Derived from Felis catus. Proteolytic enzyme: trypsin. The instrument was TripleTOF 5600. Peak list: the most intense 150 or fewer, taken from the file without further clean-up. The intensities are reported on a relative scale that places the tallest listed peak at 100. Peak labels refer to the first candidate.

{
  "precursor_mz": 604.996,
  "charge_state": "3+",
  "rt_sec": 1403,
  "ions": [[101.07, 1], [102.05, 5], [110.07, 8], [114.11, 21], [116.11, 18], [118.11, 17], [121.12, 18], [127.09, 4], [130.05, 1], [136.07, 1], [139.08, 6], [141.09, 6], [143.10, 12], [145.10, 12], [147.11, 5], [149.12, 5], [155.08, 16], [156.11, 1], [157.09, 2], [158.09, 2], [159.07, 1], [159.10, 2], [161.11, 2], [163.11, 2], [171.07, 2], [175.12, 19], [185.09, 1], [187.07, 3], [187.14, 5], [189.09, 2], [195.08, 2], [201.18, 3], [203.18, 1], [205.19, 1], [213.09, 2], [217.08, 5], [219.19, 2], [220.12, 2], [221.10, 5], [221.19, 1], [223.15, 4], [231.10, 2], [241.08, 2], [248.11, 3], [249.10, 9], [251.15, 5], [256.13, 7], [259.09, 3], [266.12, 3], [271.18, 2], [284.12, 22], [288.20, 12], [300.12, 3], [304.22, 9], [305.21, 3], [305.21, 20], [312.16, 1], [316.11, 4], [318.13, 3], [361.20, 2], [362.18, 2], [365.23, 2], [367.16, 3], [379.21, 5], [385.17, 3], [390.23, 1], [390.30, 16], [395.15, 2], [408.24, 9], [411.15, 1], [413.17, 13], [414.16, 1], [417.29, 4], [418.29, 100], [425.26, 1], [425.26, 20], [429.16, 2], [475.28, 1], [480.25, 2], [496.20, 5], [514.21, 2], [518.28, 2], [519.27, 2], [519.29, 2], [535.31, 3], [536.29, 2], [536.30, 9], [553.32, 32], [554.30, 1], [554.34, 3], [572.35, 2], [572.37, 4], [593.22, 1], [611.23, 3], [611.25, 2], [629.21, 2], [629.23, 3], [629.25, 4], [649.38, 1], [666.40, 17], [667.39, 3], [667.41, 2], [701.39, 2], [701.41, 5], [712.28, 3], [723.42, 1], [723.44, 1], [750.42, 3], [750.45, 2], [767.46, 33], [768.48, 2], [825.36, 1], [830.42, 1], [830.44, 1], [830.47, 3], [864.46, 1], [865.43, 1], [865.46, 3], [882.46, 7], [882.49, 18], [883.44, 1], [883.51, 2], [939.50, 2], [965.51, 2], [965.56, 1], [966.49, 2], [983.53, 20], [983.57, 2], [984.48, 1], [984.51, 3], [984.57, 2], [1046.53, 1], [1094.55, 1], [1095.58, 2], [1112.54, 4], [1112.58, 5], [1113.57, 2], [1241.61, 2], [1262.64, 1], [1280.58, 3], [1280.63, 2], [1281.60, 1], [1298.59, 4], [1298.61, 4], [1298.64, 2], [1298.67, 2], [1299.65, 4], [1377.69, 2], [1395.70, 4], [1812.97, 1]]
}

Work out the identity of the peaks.
imm(Q) = 101.07; imm(E) = 102.05; imm(H) = 110.07; reporter = 114.11; reporter = 116.11; reporter = 118.11; reporter = 121.12; PG-CO internal = 127.09; PG internal = 155.08; y1 = 175.12; GE internal = 187.07; TD-CO internal = 189.09; ET-H2O internal = 213.09; TD internal = 217.08; HI-CO internal = 223.15; ET internal = 231.10; HI internal = 251.15; EE internal = 259.09; y2-NH3 = 271.18; PGE internal = 284.12; y2 = 288.20; TDT-H2O internal = 300.12; GEE internal = 316.11; TDT internal = 318.13; IQH internal = 379.21; a1 = 390.30; y3-NH3 = 408.24; PGEE internal = 413.17; b1 = 418.29; y3 = 425.26; PGEET internal = 514.21; y4-H2O = 535.31; y4-NH3 = 536.30; y4 = 553.32; b3 = 572.37; y5-NH3 = 649.38; y5 = 666.40; y5 13C = 667.41; b4 = 701.41; y6-NH3 = 750.42; y6 = 767.46; b5 = 830.47; y7-H2O = 864.46; y7-NH3 = 865.46; y7 = 882.49; y8-H2O = 965.51; y8-NH3 = 966.49; y8 = 983.53; b7 = 1046.53; y9-H2O = 1094.55; y9 = 1112.58; y10 = 1241.61; y11-H2O = 1280.63; y11-NH3 = 1281.60; y11 = 1298.61; y12-H2O = 1377.69; y12 = 1395.70; parent = 1812.97

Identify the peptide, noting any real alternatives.
- (itraq8)-IPGEETDTIQHIR	0.99

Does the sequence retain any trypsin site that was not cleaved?
Zero.